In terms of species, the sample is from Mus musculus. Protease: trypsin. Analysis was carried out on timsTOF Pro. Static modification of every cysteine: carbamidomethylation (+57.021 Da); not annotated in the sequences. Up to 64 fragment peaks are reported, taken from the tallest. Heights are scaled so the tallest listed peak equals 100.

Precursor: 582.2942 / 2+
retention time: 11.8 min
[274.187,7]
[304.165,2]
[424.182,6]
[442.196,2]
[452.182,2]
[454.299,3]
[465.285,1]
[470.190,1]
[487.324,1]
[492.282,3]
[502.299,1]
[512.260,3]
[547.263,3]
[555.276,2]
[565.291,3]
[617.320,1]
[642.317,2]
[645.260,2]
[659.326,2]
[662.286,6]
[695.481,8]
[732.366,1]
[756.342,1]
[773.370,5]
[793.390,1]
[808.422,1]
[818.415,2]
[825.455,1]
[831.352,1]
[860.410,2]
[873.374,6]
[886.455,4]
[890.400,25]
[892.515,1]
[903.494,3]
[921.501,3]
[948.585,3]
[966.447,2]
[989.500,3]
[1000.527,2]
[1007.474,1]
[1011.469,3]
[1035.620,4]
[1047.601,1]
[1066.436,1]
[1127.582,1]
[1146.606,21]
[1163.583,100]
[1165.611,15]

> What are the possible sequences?
RFQDDLDVR, 0.99

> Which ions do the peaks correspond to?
{"274.19": "y2", "502.30": "y4", "547.26": "b4", "617.32": "y5", "645.26": "b5-NH3", "662.29": "b5", "860.41": "y7", "873.37": "b7-NH3", "890.40": "b7", "1007.47": "y8", "1163.58": "prec"}

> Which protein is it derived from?
Ras GTPase-activating protein 3 (Rasa3, Q60790), residues 466 to 474.

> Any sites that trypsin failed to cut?
It contains 1, located after R1.

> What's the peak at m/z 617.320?
You are looking at y5 at m/z 617.320, which corresponds to the last 5 residues (DLDVR), charge 1+.

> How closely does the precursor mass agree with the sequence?
Computed m/z 582.2938, giving +0.7 ppm error.